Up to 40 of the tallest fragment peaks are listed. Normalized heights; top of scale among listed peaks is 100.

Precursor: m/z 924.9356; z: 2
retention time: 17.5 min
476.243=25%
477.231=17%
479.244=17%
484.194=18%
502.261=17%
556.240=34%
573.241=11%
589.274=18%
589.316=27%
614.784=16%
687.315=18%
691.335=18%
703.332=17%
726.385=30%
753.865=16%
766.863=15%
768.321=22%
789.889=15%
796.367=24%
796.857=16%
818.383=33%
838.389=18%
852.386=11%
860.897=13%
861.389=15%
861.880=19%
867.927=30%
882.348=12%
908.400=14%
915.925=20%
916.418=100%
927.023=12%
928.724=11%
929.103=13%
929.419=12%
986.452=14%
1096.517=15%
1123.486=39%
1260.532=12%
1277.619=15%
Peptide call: DVGATEGHDLQHISNQK
Confidence in the match: 0.85
Also possible: -
Precursor mass error: -10.6 ppm
Share of listed intensity explained: 40%
Backbone bonds with an ion: 7 of 16
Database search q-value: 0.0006
Measured neutral mass: 1847.857 Da
Specificity: one end was not made by the enzyme
Order taken from the database: D1-A4, G7-D9, L10-Q11, S14-K17
Fragment annotation: [(476.243, "y4"), (589.316, "y5 +I"), (726.385, "y6 +H"), (703.332, "y12^2+"), (753.865, "y13^2+ +T"), (573.241, "b6"), (882.348, "b9 +GHD"), (1123.486, "b11 +LQ"), (1260.532, "b12 +H"), (687.315, "b13^2+ +I"), (915.925, "p-18^2+"), (916.418, "p-17^2+")]

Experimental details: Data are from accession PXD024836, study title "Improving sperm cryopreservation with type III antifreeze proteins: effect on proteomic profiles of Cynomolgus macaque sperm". Recorded for this sample: organism: Macaca fascicularis; material: sperm. Digestion of the proteins employed trypsin. Instrument | timsTOF Pro.